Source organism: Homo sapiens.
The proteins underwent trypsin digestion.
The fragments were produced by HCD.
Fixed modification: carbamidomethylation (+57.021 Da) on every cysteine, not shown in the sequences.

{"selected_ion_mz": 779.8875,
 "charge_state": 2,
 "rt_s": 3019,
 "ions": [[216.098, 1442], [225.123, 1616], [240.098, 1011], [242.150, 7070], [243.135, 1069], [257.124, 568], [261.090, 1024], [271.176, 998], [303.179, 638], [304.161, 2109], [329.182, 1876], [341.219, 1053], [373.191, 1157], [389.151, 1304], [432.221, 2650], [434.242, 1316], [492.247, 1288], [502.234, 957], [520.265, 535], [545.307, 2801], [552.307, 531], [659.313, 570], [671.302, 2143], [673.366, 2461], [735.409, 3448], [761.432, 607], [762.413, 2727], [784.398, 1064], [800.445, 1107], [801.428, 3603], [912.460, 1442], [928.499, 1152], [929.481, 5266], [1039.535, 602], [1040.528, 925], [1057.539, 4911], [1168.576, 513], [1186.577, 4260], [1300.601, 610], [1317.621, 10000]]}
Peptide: LQMEQQQQLQ[+0.9840]QR (confidence 0.60); else LQMEQQQQLQQ[+0.9840]R (confidence 0.40)
The site of the modification is ambiguous.
Source protein: Mitochondrial import receptor subunit TOM22 homolog (TOMM22, Q9NS69)
Taxon: Homo sapiens
Peak assignments (top candidate): b2-NH3 = 225.123, b2 = 242.150, internal LQ[+0.9840] = 243.135, internal QQ = 257.124, internal ME = 261.090, y2 = 303.179, b3 = 373.191, internal QME = 389.151, y3 = 432.221, b4 = 502.234, y4 = 545.307, y10++ = 659.313, y5 = 673.366, y6-NH3 = 784.398, y6 = 801.428, y7-NH3 = 912.460, y7 = 929.481, y8-NH3 = 1040.528, y8 = 1057.539, y9-H2O = 1168.576, y9 = 1186.577, y10-NH3 = 1300.601, y10 = 1317.621